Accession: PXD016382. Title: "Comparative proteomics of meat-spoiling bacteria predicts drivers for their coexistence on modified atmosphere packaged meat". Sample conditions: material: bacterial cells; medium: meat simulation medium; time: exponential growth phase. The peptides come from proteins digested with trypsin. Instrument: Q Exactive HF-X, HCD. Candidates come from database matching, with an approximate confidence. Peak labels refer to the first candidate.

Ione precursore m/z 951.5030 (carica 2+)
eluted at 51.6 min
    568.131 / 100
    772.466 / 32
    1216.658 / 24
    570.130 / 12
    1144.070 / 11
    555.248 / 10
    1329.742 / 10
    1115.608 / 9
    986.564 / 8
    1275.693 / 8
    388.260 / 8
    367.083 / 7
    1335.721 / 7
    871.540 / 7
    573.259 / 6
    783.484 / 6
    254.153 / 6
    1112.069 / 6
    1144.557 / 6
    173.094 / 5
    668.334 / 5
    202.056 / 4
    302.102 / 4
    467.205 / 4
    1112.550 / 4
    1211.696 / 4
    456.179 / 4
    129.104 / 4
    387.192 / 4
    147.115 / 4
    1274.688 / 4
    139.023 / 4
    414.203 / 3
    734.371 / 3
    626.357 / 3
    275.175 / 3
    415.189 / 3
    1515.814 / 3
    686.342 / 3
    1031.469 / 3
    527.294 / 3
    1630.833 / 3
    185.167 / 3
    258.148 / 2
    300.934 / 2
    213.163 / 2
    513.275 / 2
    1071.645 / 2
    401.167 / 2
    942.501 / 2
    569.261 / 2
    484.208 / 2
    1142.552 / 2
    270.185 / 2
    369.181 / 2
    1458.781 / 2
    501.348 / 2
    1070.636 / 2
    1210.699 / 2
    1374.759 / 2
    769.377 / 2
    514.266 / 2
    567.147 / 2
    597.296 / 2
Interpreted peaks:
* 147.115 = y1
* 275.175 = y2
* 388.260 = y3
* 501.348 = y4
* 772.466 = y7
* 871.540 = y8
* 986.564 = y9
* 1115.608 = y10
* 1216.658 = y11
* 1329.742 = y12
* 1458.781 = y13
* 1515.814 = y14
* 1630.833 = y15
* 173.094 = b2
* 387.192 = b4
* 573.259 = b6
* 686.342 = b7
* 1031.469 = b10
* 129.104 = y1-H2O
* 258.148 = y2-NH3
* 254.153 = b3-H2O
* 369.181 = b4-H2O
* 555.248 = b6-H2O
* 668.334 = b7-H2O
* 769.377 = b8-H2O
* 942.501 = p-H2O++
* 302.102 = internal DGE
* 415.189 = internal DGEI
* 626.357 = internal PSSILQ
Proposed sequence: ATVDGEITEDVPSSILQK
Match probability: 99%
Elemental formula: C81H136N20O32
Calculated monoisotopic mass: 1900.9630 Da
Bonds covered: 14 of 17
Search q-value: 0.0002
From protein: Glucosamine-6-phosphate deaminase (nagB, A0AAW9K6A6)
Observed mass: 1900.991 Da